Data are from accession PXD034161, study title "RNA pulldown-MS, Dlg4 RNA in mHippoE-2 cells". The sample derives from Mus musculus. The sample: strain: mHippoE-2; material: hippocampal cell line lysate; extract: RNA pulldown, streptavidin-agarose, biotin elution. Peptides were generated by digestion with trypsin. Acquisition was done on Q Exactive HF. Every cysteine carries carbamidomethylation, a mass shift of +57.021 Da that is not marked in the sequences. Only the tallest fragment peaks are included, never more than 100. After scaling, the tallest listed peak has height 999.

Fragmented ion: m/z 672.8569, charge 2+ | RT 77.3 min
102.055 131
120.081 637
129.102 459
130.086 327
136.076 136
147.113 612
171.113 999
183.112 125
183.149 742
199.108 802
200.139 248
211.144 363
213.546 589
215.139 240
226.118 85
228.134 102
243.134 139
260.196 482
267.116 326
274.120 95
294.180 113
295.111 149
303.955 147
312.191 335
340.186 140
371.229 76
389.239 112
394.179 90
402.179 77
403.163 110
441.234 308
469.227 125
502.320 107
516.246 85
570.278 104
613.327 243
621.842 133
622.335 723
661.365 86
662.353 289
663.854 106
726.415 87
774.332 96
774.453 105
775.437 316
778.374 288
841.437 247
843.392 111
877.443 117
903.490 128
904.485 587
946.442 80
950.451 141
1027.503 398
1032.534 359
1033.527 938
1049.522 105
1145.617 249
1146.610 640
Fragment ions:
102.055 → immonium E
129.102 → y1-H2O+
130.086 → y1-NH3+
147.113 → y1+
171.113 → a2+
183.149 → int. PL-CO
199.108 → b2+
211.144 → int. PL
215.139 → int. LE-CO
243.134 → int. LE
260.196 → y2+
274.120 → int. LC
294.180 → b3-H2O+
312.191 → b3+
340.186 → int. PLE
371.229 → y3-H2O+
389.239 → y3+
403.163 → int. ELC
441.234 → b4+
469.227 → int. PLEE
502.320 → y4+
516.246 → int. ELCL
570.278 → b5+
613.327 → y10-H2O++
622.335 → y10++
662.353 → y5+
663.854 → p-H2O++
775.437 → y6+
843.392 → b7+
904.485 → y7+
1033.527 → y8+
1146.610 → y9+
Ranked matches:
1. TPLEELCLQ(+0.98)IK: firm, 99%
Theoretical neutral mass: 1343.7007 Da | Mass error: -1.0 ppm | Matched intensity: 67% | Bonds covered: 10 of 10 | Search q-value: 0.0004 | Residues the ladder does not order: none